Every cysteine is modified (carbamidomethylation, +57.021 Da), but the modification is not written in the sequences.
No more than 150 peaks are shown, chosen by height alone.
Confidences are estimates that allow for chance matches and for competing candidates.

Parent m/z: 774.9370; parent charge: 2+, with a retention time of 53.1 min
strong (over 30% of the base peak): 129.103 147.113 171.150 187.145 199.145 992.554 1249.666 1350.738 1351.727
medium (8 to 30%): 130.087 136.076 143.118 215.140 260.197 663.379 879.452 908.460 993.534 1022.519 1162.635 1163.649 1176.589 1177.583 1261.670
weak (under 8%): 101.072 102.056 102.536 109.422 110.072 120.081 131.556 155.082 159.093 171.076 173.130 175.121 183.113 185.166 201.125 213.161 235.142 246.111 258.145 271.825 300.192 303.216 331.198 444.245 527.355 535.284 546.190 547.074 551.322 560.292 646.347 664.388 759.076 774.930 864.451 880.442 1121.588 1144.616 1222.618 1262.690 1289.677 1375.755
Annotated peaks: 147.113 y1 +K; 260.197 y2 +L; 527.355 y5 +PGL; 879.452 y8 +TD(na)N; 992.554 y9 +I; 1162.635 y11 +GI; 1249.666 y12 +S; 1350.738 y13 +T; 199.145 b2 +VV; 300.192 b3 +T; 444.245 b5 +SG; 908.460 b9; 1022.519 b10 +N; 1176.589 b12 +PG; 1289.677 b13 +L; 129.103 y1-H2O; 130.087 y1-NH3; 1144.616 y11-H2O; 171.150 a2; 155.082 internal PG; 173.130 internal VT-CO; 183.113 internal VT-H2O; 187.145 internal IT-CO; 201.125 internal VT; 215.140 internal IT; 246.111 internal TSG; 258.145 internal SGI; 1163.649 y11 isotope; 1177.583 b12 isotope
Sequences that fit:
* VVTSGIITDNPGLLK and a sodium ion in place of a proton (+21.982 Da), position not fixed by the fragments	0.90
Protein: (R)-2-hydroxyglutaryl-CoA dehydratase subunit beta (hgdB, A0A0B7GRP3)
Location: 235-249
Measured neutral mass: 1547.859 Da

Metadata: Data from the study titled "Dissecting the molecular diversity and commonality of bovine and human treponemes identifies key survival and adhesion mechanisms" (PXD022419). Proteins were subjected to digestion with trypsin. Instrument used: Q Exactive.